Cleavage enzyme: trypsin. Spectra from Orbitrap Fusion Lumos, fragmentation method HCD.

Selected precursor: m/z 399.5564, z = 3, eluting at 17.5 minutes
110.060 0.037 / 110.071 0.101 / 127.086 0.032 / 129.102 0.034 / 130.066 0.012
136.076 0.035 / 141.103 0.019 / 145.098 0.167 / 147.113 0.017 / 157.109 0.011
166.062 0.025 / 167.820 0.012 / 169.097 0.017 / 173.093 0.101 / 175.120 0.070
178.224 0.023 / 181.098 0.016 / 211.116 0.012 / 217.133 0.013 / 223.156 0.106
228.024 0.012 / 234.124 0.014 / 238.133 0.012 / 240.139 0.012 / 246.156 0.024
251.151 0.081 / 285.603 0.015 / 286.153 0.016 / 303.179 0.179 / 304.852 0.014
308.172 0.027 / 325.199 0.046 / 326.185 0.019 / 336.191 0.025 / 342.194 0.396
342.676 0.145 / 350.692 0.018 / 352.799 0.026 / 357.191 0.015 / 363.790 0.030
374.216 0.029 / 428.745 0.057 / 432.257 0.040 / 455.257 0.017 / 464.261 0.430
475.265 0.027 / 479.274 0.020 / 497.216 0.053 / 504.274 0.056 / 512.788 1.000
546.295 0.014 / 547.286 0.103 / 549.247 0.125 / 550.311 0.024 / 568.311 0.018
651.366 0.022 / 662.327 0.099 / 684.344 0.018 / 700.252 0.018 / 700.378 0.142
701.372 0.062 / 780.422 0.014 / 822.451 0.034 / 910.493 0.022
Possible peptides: {"ATPARPGATQAR": 0.99}
Mods: none | Elemental formula: C49H85N19O16 | Calculated mass: 1195.6422 Da | Matched intensity: 63% | Bond coverage: 9 of 11 | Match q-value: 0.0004 | Specificity: one end was not made by the enzyme
What each peak is: 512.788 y10(2+); 464.261 y9(2+); 342.194 y10(3+); 145.098 a2; 700.378 y7; 173.093 b2; 175.120 y1; 428.745 y8(2+); 504.274 y10-NH3(2+); 325.199 internal PAR; 374.216 y3; 475.265 y4; 246.156 y2; 550.311 internal PARPGA; 651.366 b7; 910.493 y9-NH3; 479.274 b5-H2O; 326.185 b7(2+); 141.103 internal PA-CO; 350.692 y7(2+); 169.097 internal PA; 455.257 y9-H2O(2+); 357.191 y3-NH3; 546.295 y5; 240.139 b5-H2O(2+); 238.133 y4(2+); 157.109 y1-H2O